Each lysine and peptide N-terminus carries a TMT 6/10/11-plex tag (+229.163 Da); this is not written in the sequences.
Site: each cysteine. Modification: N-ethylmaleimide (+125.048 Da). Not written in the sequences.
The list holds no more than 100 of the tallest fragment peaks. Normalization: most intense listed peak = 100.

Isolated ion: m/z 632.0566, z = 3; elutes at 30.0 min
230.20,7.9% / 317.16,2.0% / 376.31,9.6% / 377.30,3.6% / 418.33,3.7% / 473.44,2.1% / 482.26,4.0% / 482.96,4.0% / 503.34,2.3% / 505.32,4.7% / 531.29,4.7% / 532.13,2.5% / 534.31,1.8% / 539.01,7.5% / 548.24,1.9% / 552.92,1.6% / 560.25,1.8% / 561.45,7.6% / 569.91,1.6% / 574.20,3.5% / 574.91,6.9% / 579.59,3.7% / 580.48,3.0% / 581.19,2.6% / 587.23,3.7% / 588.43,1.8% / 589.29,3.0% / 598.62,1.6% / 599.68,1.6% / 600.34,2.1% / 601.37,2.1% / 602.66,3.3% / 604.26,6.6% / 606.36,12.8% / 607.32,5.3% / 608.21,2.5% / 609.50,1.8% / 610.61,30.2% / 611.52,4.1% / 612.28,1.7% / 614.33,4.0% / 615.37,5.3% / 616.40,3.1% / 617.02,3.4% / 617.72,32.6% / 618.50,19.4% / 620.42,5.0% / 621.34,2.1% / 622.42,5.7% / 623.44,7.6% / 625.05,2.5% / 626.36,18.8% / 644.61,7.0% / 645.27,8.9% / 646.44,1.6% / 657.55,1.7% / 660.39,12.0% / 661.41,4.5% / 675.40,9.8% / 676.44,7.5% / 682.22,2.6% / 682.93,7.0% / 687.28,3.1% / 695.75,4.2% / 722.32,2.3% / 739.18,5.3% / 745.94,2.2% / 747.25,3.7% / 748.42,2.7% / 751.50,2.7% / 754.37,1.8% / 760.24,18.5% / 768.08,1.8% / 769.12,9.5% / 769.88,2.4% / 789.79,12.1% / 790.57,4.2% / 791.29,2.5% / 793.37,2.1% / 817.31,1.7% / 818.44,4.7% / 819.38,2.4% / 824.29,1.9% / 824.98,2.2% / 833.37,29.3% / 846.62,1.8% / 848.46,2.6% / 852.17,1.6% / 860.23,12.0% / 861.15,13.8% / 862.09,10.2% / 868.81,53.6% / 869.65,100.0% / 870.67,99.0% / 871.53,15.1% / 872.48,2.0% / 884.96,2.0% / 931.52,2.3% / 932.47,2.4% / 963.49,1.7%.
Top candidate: STIESALKTEK, probability 99%
Modified residues: only the fixed ones | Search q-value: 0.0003 | From protein: Translational activator of cytochrome c oxidase 1 (Taco1, Q8K0Z7) | Position in protein: 117-127 | Protein's organism: Mus musculus | Order taken from the database: S5-A6
Peak annotations: [(617.72, "y7++"), (626.36, "precursor-H2O+++"), (760.24, "b10++"), (606.36, "y3+"), (789.79, "y10++"), (660.39, "b4+"), (376.31, "y1+"), (645.27, "b8++"), (607.32, "y3+ 13C"), (531.29, "b3+"), (505.32, "y2+"), (818.44, "b6+"), (661.41, "b4+ 13C"), (418.33, "b2+"), (819.38, "b6+ 13C"), (503.34, "a3+"), (931.52, "b7+"), (317.16, "b1+")]

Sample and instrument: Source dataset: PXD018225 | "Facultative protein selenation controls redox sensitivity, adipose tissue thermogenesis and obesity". Species of origin: Mus musculus. Protease: trypsin. The instrument in this experiment was LTQ Orbitrap Velos; ions were fragmented by CID. Low-resolution MS/MS; allow 0.5 m/z on fragment masses.